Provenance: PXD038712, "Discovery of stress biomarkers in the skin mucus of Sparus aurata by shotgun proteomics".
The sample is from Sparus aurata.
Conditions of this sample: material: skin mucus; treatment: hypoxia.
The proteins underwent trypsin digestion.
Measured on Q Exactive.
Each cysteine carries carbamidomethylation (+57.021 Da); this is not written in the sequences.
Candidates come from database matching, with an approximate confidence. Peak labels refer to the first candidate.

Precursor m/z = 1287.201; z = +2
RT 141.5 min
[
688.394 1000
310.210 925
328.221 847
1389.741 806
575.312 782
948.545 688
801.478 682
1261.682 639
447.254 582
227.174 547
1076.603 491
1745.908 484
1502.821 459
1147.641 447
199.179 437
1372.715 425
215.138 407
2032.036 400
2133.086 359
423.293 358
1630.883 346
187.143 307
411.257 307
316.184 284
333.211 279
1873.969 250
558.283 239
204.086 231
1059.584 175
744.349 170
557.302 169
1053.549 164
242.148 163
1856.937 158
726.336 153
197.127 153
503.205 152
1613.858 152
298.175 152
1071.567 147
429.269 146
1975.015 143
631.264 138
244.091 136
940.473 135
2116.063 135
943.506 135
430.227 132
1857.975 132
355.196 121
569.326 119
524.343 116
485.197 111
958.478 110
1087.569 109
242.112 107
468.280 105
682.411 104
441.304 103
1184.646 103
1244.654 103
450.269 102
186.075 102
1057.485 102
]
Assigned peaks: 333.211 = y3 +SVK, 447.254 = y4 +N, 575.312 = y5 +Q, 688.394 = y6 +L, 801.478 = y7 +L, 948.545 = y8 +F, 1076.603 = y9 +Q, 1147.641 = y10 +A, 1261.682 = y11 +N, 1389.741 = y12 +Q, 1502.821 = y13 +I, 1630.883 = y14 +Q, 1745.908 = y15 +D, 1873.969 = y16 +Q, 1975.015 = y17 +T, 2032.036 = y18 +G, 2133.086 = y19 +T, 227.174 = b2 +II, 328.221 = b3 +T, 441.304 = b4 +I, 943.506 = b9, 1071.567 = b10 +Q, 1184.646 = b11 +I, 316.184 = y3-NH3, 430.227 = y4-NH3, 557.302 = y5-H2O, 558.283 = y5-NH3, 1059.584 = y9-NH3, 1244.654 = y11-NH3, 1372.715 = y12-NH3, 1613.858 = y14-NH3, 1856.937 = y16-NH3, 2116.063 = y19-NH3, 310.210 = b3-H2O, 423.293 = b4-H2O, 524.343 = b5-H2O, 682.411 = b7-H2O, 1053.549 = b10-H2O, 199.179 = a2, 187.143 = int IT-CO, 197.127 = int IT-H2O, 215.138 = int IT, 242.148 = int QI, 244.091 = int QD, 429.269 = int ITIT
Proposed peptide: IITITGTQDQIQNAQFLLQNSVK (near certain, 99%)
Bond coverage: 19 of 22
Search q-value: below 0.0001
Species: Sparus aurata
Neutral mass: 2572.387 Da